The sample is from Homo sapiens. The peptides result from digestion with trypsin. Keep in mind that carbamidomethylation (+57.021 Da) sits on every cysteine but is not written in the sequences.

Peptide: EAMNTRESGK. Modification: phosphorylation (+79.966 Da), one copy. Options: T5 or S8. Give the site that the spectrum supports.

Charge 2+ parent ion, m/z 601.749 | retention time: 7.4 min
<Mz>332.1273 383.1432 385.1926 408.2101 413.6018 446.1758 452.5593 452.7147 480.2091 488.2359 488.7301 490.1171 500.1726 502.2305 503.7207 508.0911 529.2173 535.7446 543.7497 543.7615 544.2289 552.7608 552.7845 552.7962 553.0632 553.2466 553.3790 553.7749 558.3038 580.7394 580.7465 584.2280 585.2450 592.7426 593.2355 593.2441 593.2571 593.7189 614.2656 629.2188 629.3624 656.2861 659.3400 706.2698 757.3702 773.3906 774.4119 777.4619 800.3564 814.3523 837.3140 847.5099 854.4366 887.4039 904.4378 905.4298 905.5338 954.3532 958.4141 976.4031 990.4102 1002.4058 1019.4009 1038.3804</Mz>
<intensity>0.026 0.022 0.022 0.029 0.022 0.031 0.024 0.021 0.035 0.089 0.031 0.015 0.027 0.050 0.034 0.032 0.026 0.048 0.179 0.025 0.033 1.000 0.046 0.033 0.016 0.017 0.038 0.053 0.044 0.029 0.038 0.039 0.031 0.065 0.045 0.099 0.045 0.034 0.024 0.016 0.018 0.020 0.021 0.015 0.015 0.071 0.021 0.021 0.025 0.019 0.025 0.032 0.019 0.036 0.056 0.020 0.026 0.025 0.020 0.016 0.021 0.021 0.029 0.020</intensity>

The modification resides on S8; written in full, EAMNTRES(ph)GK. y4 at 500.1726 and y5 at 656.2861 will fit S8 but will not fit T5.

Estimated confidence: very likely, 95%
Peak labels: 332.1273 [b3], 446.1758 [b4], 452.7147 [y8-H3PO4²⁺], 488.2359 [y9-H3PO4²⁺], 500.1726 [y4], 529.2173 [b5-H2O], 552.7608 [precursor-H3PO4²⁺], 558.3038 [y5-H3PO4], 592.7426 [precursor-H2O²⁺], 593.2355 [precursor-NH3²⁺], 656.2861 [y5], 659.3400 [y6-H3PO4], 773.3906 [y7-H3PO4], 814.3523 [b7-H2O], 904.4378 [y8-H3PO4], 958.4141 [b9-H3PO4], 1002.4058 [y8], 1038.3804 [b9-H2O]